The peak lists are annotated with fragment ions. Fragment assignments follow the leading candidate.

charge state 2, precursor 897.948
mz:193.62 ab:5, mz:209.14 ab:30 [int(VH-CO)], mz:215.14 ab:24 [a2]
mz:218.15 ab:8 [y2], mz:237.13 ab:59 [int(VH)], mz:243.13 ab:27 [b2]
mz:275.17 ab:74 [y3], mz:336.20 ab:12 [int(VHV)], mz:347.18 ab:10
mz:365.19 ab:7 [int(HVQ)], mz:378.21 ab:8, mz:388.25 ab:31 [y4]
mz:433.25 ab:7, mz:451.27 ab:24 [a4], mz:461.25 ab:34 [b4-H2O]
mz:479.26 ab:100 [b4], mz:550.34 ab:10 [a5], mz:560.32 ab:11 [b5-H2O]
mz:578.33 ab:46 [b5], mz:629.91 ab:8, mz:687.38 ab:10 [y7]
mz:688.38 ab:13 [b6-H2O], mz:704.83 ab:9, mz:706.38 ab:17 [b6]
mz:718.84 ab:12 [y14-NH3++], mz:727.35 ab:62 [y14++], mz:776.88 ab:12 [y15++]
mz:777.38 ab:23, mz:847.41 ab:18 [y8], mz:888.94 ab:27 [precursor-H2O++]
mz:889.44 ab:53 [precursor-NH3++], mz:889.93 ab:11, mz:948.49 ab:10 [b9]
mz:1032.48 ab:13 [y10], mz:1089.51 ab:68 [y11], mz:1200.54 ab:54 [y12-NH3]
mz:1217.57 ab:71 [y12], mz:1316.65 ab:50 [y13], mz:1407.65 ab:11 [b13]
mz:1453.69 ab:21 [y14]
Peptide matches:
- ELVHVQGGQC[Carbamidomethyl]GNQIGAK | very high
Elemental formula: C74H123N25O25S; Monoisotopic mass: 1793.8843 Da; Share of listed intensity explained: 93%; Measured neutral mass: 1793.881 Da; Order not shown by the fragments: E1-L2, G8-Q9, G11-Q13, A16-K17

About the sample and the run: Conditions of this sample: organism: marine phytoplankton community (marine metagenome); material: seawater particulate biomass on GFF filter; setting: coastal Antarctic surface ocean, shipboard incubation; treatment: unamended control. The protease used was trypsin. Acquired on Orbitrap Fusion.